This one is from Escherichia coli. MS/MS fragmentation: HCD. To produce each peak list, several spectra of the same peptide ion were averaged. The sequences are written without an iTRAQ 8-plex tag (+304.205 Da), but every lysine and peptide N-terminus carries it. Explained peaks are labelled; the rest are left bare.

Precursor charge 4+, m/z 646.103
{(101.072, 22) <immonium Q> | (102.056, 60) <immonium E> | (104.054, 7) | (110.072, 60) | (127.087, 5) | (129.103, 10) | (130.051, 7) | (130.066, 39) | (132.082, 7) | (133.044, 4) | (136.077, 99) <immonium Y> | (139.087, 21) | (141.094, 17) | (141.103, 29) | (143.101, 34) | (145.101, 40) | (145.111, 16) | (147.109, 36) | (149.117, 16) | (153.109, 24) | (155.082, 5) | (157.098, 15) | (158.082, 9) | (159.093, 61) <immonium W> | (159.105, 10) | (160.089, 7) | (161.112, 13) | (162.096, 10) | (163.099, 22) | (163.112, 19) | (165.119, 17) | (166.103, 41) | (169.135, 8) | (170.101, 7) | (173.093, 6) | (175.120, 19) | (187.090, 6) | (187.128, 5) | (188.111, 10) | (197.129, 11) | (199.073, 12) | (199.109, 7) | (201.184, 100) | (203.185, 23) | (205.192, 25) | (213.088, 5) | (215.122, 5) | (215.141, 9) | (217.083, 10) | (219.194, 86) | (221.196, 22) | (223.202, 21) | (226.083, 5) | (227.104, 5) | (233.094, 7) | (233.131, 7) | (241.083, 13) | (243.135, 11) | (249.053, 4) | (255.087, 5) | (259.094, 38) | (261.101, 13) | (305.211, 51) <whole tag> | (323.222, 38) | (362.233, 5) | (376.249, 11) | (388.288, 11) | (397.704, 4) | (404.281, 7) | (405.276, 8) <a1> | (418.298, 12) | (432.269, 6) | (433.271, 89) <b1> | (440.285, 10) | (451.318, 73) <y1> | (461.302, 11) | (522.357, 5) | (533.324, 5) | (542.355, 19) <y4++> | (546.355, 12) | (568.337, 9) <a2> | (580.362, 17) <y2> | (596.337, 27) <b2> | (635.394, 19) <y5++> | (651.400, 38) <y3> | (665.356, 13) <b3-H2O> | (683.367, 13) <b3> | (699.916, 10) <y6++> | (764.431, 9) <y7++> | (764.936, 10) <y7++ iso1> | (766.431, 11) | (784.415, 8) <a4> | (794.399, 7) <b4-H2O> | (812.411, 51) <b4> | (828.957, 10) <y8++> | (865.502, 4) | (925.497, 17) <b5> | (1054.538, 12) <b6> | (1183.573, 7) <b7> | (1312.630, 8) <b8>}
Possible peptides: {"QYSELEEEWKAEK": "confident"}
Mods: only the fixed ones
Theoretical neutral mass: 2580.3840 Da
Share of listed intensity explained: 39%
Bond coverage: 12 of 12
Protein match: Chaperone protein ClpB (clpB, P63284)
Position in protein: 454-466
Taxon: Escherichia coli